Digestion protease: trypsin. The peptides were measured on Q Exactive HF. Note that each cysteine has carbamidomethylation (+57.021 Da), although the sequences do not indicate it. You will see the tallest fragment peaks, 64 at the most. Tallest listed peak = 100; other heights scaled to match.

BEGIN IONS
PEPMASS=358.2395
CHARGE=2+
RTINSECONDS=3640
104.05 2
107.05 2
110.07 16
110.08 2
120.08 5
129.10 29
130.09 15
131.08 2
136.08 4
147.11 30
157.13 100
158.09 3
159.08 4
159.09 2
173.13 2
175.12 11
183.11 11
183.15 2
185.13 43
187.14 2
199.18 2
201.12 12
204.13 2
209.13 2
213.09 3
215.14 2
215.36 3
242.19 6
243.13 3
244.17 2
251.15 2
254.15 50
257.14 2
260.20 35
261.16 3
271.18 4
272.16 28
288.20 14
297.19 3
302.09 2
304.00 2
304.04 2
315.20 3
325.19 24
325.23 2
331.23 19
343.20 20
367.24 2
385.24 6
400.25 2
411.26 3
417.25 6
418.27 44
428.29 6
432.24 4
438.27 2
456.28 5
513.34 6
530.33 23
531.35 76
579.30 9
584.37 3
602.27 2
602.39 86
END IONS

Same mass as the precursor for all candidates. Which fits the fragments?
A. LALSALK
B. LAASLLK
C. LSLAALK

A
How many b and y ions match? 9 for A, 7 for B and 7 for C.

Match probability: 0.99
Fragment annotation:
157.13: a2
602.39: y6
531.35: y5
254.15: int(ALS-H2O)
418.27: y4
185.13: b2
260.20: y2
147.11: y1
129.10: y1-H2O
272.16: int(ALS)
343.20: int(ALSA)
331.23: y3
130.09: y1-NH3
201.12: y4-NH3++
242.19: y2-H2O
513.34: y5-H2O
385.24: b4
428.29: a5
456.28: b5
159.08: int(SA)
584.37: y6-H2O
400.25: y4-H2O
438.27: b5-H2O
367.24: b4-H2O
131.08: int(SA-CO)